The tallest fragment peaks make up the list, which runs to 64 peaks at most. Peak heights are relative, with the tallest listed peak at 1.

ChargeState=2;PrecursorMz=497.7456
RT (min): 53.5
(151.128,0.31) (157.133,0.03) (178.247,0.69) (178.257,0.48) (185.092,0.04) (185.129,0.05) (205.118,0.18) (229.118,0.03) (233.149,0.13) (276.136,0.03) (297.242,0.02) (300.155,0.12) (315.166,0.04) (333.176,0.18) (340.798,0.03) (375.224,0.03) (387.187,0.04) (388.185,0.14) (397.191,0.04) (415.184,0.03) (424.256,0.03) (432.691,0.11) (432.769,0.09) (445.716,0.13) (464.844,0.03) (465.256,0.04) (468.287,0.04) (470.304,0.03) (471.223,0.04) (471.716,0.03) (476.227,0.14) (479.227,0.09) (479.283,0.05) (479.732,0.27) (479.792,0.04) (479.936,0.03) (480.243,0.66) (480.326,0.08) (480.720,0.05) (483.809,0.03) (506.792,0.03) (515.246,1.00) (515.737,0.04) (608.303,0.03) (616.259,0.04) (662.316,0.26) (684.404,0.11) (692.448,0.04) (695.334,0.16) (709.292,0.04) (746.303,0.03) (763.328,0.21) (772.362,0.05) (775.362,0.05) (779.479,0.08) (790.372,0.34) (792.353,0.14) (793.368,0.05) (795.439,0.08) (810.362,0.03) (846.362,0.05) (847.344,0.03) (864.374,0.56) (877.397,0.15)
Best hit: ALDSGAFQSV [0.99]
Mass error: -0.1 ppm | Cleavages seen: 7 of 9 | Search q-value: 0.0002 | From protein: N-acylneuraminate cytidylyltransferase (CMAS, Q8NFW8) | Residues: 79-88 | Precursor neutral mass: 993.477 Da
Peak annotations: y2 = 205.118; y3 = 333.176; y4 = 480.243; y6 = 608.303; y7 = 695.334; y8 = 810.362; b2 = 185.129; b3 = 300.155; b4 = 387.187; b6 = 515.246; b7 = 662.316; b8 = 790.372; b9 = 877.397; y3-H2O = 315.166; y8-H2O = 792.353; b8-H2O = 772.362; a2 = 157.133; int(LD) = 229.118; int(FQ) = 276.136

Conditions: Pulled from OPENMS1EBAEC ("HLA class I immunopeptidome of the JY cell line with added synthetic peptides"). Sample origin: Homo sapiens. The sample: strain: JY cell line. No protease step here; the peptides were measured undigested. Fragmentation used: CID.